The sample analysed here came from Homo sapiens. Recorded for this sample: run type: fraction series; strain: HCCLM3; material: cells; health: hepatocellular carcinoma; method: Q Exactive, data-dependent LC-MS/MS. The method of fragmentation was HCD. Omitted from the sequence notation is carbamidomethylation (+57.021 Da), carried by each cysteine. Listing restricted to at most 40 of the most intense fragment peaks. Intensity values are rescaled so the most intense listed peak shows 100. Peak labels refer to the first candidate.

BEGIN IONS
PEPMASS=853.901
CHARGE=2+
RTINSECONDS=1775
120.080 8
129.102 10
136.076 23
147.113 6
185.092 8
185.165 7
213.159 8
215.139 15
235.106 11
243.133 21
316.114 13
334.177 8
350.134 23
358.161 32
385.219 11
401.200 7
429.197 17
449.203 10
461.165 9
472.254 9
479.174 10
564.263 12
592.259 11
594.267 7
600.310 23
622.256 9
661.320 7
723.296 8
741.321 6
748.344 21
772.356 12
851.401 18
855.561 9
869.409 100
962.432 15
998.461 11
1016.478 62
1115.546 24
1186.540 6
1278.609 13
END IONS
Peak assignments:
120.080,immonium F
129.102,y1-H2O
136.076,immonium Y
147.113,y1
215.139,a2
235.106,internal AY
243.133,b2
316.114,internal EDA
334.177,internal AYV
350.134,internal DAY
358.161,b3
385.219,y3
401.200,a4
429.197,b4
449.203,internal DAYV
472.254,y4
479.174,internal EDAY
564.263,a5
592.259,b5
600.310,y6
772.356,y8
851.401,y9-H2O
869.409,y9
998.461,y10-H2O
1016.478,y10
1115.546,y11
1278.609,y12
Top candidate: LEDAYVFPGDGASHTK
Confidence: firm, 99%
Modifications: none
Calculated mass: 1705.7948 Da
Intensity explained: 81%
Protein: DNA-directed RNA polymerase III subunit RPC8 (POLR3H, Q9Y535)
Position in protein: 54-69
Protein's organism: Homo sapiens
Order taken from the database: L1-E2, G9-D10, G11-A12, H14-T15